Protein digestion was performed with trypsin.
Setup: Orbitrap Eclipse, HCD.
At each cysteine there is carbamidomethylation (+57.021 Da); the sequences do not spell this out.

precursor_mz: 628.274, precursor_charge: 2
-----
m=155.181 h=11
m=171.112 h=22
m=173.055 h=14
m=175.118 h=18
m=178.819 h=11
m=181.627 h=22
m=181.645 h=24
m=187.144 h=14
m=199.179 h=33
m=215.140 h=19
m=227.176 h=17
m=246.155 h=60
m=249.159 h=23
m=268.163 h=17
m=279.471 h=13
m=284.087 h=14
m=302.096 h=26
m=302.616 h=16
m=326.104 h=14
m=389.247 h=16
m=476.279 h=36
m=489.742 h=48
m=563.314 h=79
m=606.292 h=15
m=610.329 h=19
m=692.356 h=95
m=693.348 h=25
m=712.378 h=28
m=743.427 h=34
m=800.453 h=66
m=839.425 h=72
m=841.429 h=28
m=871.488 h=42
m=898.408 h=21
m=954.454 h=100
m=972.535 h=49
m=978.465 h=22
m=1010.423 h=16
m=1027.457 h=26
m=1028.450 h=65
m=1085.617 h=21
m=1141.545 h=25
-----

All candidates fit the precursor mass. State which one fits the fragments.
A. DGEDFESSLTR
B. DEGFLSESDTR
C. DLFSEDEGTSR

Answer: A, DGEDFESSLTR.

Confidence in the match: almost certain, 99%
Interpreted peaks:
y1 175.118
y3 389.247
y4 476.279
y5 563.314
y6 692.356
y7 839.425
y8 954.454
b2 173.055
b3 302.096
b3-H2O 284.087